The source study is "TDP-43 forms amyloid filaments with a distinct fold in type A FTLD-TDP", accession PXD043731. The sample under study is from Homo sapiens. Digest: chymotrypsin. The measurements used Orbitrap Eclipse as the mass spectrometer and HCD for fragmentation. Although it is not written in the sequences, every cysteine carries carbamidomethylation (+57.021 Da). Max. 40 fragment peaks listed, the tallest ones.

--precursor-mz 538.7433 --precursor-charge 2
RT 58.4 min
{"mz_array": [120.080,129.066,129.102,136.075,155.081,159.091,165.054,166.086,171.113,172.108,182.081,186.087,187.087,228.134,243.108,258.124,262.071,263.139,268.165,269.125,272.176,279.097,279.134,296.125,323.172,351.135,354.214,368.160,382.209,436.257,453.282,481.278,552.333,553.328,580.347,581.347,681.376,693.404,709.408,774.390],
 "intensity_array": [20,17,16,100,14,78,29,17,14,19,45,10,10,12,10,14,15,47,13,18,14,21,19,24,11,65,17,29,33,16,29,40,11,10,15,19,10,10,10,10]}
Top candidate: QAHDQFSPF
Match confidence: 85%
Mods: none; Elemental formula: C49H65N13O15; Theoretical neutral mass: 1075.4723 Da; Mass error: -0.2 ppm; Backbone bonds with an ion: 2 of 8; Protein match: Methylcrotonoyl-CoA carboxylase subunit alpha, mitochondrial (MCCC1, Q96RQ3); Taxon: Homo sapiens; Neutral mass: 1075.472 Da
Ion assignments: imm. F (120.080) | y1 (166.086) | a2 (172.108) | y2 (263.139)